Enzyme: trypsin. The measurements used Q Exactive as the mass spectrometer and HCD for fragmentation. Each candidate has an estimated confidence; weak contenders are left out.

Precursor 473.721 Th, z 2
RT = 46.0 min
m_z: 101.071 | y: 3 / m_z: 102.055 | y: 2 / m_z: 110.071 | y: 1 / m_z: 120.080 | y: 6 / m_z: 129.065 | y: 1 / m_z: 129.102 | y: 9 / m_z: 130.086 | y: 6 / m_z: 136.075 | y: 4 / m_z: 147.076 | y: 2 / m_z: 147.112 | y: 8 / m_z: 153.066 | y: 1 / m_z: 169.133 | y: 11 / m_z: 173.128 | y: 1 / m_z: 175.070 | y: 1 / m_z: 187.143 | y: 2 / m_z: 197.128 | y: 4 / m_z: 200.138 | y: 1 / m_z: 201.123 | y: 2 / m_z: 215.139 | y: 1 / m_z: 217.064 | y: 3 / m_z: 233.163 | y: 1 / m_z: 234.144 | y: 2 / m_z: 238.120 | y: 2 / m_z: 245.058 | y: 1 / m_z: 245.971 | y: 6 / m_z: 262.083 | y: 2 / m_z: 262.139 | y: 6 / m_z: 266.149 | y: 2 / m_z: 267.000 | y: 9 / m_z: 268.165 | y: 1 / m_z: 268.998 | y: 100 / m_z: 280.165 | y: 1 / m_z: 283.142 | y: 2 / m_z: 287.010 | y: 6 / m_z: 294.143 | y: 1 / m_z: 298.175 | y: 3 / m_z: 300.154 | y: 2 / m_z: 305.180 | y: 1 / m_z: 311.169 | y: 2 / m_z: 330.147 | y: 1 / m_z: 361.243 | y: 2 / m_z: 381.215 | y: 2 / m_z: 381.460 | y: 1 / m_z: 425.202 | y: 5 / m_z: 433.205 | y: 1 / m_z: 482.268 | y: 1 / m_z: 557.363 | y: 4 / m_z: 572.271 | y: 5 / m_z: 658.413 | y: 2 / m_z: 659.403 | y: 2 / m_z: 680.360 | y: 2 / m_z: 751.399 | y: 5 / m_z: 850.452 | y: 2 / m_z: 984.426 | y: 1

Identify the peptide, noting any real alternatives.
M(ox)NIFYDK
Certainty: near certain, 99%

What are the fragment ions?
120.080 -> immonium F, 129.102 -> y1-H2O, 130.086 -> y1-NH3, 136.075 -> immonium Y, 147.112 -> y1, 245.058 -> b2-NH3, 262.083 -> b2, 262.139 -> y2, 311.169 -> b3-CH4SO, 425.202 -> y3, 572.271 -> y4

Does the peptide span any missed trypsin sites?
Zero.